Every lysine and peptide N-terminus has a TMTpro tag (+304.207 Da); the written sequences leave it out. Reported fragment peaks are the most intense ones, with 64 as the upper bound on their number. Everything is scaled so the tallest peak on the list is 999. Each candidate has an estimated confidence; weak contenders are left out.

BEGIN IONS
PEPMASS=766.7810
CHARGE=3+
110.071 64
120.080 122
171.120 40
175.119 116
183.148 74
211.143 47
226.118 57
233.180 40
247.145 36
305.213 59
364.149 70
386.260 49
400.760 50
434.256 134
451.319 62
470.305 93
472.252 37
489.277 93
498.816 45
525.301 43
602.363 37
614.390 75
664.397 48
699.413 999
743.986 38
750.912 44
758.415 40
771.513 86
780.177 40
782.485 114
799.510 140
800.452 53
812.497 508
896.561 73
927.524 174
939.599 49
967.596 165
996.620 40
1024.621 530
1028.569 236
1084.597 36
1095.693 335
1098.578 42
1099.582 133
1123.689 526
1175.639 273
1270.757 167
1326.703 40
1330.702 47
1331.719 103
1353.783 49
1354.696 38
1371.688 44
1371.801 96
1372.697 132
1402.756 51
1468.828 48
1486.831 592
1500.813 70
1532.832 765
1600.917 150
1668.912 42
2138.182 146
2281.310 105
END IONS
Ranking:
1) RVAPAPAGVFTDIPISNIR (99%)
Modified residues: only the fixed ones | Calculated mass: 2297.3180 Da | Explained intensity: 70% | Backbone bonds with an ion: 12 of 18 | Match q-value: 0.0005 | From protein: Dihydrolipoyllysine-residue acetyltransferase component of pyruvate dehydrogenase complex, mitochondrial (Dlat, Q8BMF4) | Location: 406-424 | Species: Mus musculus | Observed mass: 2297.321 Da
Fragment annotation:
ion	m/z
immonium F	120.080
y1	175.119
IP-CO internal	183.148
IP internal	211.143
PAG internal	226.118
VF internal	247.145
intact tag	305.213
FTD internal	364.149
y4-NH3	472.252
y4	489.277
PISNI internal	525.301
y5	602.363
b3-NH3	614.390
y6	699.413
a5	771.513
b5-NH3	782.485
b5	799.510
y7	812.497
b6	896.561
y8	927.524
a7	939.599
b7	967.596
a8	996.620
b8	1024.621
y9	1028.569
a9	1095.693
b9	1123.689
y10	1175.639
b10	1270.757
y12	1331.719
b11-H2O	1353.783
b11	1371.801
y13	1402.756
b12-H2O	1468.828
b12	1486.831

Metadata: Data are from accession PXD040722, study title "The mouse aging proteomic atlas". This sample is of Mus musculus origin. Enzyme: trypsin. The peptides were measured on Orbitrap Fusion Lumos.